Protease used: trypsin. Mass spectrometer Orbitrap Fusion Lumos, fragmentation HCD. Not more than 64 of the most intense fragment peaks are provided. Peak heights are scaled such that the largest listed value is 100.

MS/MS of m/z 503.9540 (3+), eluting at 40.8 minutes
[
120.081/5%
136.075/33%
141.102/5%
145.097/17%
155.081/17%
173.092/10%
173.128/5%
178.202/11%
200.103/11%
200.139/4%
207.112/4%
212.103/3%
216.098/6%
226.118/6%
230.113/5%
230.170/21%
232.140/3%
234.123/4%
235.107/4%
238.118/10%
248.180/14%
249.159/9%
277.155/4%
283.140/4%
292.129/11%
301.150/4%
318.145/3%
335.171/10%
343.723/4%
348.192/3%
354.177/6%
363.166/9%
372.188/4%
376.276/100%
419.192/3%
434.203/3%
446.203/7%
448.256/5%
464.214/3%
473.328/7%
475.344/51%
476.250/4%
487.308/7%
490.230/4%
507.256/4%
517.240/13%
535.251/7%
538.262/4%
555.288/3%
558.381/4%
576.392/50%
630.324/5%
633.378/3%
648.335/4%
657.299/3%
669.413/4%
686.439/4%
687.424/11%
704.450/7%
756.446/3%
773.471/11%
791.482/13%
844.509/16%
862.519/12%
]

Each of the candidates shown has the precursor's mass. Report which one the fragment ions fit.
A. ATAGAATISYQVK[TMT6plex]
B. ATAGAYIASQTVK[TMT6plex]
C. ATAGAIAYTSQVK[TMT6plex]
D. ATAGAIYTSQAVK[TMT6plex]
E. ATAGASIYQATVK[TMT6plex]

B. Ion types: b and y; matched: 5 for A, 11 for B, 6 for C, 7 for D and 6 for E.

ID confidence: almost certain
Matched peaks:
y1: 376.276
y2: 475.344
y3: 576.392
imm. Y: 136.075
intact tag: 230.170
b2-H2O: 155.081
a2: 145.097
y6-H2O: 844.509
b6-H2O: 517.240
y5: 791.482
y6: 862.519
internal-AGA: 200.103
y4-NH3: 687.424
internal-GAY: 292.129
y5-H2O: 773.471
b2: 173.092
internal-AGAY: 363.166
internal-YI-CO: 249.159
b6: 535.251
y4: 704.450
b5-H2O: 354.177
internal-SQ: 216.098
b3-H2O: 226.118
b7-H2O: 630.324
internal-QT: 230.113
b4: 301.150
b4-H2O: 283.140
b7: 648.335
a6: 507.256
b5: 372.188
internal-AY-CO: 207.112
y4-H2O: 686.439
internal-YI: 277.155
y3-H2O: 558.381
y4-H2O++: 343.723
internal-AY: 235.107
internal-QT-H2O: 212.103
internal-AYI: 348.192